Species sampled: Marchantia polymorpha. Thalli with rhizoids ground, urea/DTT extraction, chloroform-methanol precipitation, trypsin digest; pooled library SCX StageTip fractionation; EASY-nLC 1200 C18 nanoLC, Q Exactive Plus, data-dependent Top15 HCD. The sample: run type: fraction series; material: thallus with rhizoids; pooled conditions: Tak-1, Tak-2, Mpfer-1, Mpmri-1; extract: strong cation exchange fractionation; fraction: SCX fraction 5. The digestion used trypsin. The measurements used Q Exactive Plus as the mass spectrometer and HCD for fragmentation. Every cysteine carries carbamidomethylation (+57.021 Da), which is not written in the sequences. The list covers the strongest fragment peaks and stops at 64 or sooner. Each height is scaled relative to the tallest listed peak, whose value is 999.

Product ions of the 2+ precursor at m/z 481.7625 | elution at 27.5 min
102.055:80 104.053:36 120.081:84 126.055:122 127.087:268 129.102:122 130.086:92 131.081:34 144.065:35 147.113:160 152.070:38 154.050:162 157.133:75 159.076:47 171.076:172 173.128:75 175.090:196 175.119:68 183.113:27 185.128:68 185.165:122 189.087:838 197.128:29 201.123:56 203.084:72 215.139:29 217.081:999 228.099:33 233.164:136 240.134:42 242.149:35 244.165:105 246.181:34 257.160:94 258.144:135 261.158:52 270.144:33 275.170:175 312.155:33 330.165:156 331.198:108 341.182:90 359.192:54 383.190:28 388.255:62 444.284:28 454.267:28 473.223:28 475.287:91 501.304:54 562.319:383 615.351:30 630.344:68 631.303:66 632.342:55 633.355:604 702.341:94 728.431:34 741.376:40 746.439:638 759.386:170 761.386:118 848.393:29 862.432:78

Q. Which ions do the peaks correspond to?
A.
- y1, 147.113
- y2, 275.170
- y3, 388.255
- y4, 475.287
- y5, 562.319
- y6, 633.355
- y7, 746.439
- b2, 217.081
- b3, 330.165
- y1-H2O, 129.102
- y1-NH3, 130.086
- y2-H2O, 257.160
- y2-NH3, 258.144
- y6-H2O, 615.351
- y7-H2O, 728.431
- b3-H2O, 312.155
- b4-H2O, 383.190
- a2, 189.087
- internal-AS-CO, 131.081
- internal-LA-CO, 157.133
- internal-AS, 159.076
- internal-SI-CO, 173.128
- internal-SI-H2O, 183.113
- internal-LA, 185.128
- internal-SI, 201.123
- internal-IQ, 242.149
- internal-LASS, 359.192
- imm(E), 102.055

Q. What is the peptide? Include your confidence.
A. SELASSIQK (confidence 0.99)

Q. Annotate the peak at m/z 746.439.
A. At m/z 746.439: y7, corresponding to the last 7 residues (LASSIQK), charge 1+.

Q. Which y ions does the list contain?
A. y1, y2, y3, y4, y5, y6 and y7.